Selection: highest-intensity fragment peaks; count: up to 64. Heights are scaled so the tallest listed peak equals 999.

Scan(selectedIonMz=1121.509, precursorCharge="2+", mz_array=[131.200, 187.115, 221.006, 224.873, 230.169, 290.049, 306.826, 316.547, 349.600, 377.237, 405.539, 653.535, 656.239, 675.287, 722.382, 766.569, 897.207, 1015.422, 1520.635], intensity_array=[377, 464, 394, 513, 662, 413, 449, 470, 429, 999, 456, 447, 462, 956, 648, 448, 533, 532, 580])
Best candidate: [TMT6plex]-FVMDGGYLDQPDNC[Carbamidomethyl]PER
Match confidence: 0.90
Other contenders: none in contention
Modified residues: a TMT 6/10/11-plex tag on the N-terminus and carbamidomethylation on C14; Molecular formula: C93[13C]4H145N24[15N]O32S2; Theoretical neutral mass: 2241.0033 Da; Matched intensity: 43%; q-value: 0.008; Observed mass: 2241.003 Da
Peak labels:
ion	m/z
y5	675.29
y8	1015.42
y13	1520.64
b1	377.24
b4	722.38
whole tag	230.17

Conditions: Origin (species): Homo sapiens. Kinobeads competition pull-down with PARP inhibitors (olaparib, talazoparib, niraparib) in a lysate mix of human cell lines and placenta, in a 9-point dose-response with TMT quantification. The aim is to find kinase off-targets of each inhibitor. Conditions of this sample: material: lysate mix of HEK293, K-562, HepG2 cells and placenta; method: kinobeads pull-down, TMT labelled. Proteins were subjected to digestion with trypsin.